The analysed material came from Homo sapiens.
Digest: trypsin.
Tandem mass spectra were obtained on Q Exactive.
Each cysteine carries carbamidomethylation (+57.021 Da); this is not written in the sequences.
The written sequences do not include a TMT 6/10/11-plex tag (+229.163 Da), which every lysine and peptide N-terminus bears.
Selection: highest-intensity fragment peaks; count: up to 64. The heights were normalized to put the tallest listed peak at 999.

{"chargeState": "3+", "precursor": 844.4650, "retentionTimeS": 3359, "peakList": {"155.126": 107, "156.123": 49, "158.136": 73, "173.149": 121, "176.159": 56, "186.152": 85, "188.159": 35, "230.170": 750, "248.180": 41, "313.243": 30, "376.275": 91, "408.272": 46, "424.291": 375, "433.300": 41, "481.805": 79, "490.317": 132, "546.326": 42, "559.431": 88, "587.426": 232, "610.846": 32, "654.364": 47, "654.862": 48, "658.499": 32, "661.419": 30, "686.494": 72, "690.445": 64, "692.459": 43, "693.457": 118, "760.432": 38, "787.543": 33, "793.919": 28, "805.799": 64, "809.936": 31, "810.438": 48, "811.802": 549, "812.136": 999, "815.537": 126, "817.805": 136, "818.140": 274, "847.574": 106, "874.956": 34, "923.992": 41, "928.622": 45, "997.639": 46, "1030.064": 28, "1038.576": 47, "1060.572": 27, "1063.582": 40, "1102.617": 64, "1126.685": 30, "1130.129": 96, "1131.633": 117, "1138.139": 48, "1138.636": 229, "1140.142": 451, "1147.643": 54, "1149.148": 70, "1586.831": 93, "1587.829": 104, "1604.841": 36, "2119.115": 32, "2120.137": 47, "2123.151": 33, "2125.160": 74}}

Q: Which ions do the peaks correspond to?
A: y_1 (376.28); y_2 (433.30); y_3 (490.32); y_4 (847.57); y_4^2 (424.29); y_5^2 (481.81); y_6^2 (546.33); y_7^2 (610.85); y_8^2 (654.36); b_1 (587.43); b_2 (686.49); b_3 (815.54); b_3^2 (408.27); b_4 (928.62); y_11-H3PO4^2 (809.94); y_13-H3PO4^2 (923.99); b_5-H3PO4 (997.64); b_6-H3PO4 (1126.69); b_10-H3PO4 (1586.83); b_10-H3PO4^2 (793.92); a_1 (559.43); a_2 (658.50); a_3 (787.54); precursor-H3PO4^3 (811.80); intact tag (230.17); y_8^2 isotope (654.86); y_11-H3PO4^2 isotope (810.44); precursor-H3PO4^3 isotope (812.14); b_10-H3PO4 isotope (1587.83)

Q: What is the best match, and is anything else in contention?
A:
1. KVELS[Phospho]ESEEDKGGK 85%
2. KVELSES[Phospho]EEDKGGK 10%

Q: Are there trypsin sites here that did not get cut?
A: Yes: after K1 and K11 (2 in all).

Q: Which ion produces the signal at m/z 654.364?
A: That's y_8^2 at m/z 654.364, in other words the last 8 residues (SEEDKGGK), charge 2+.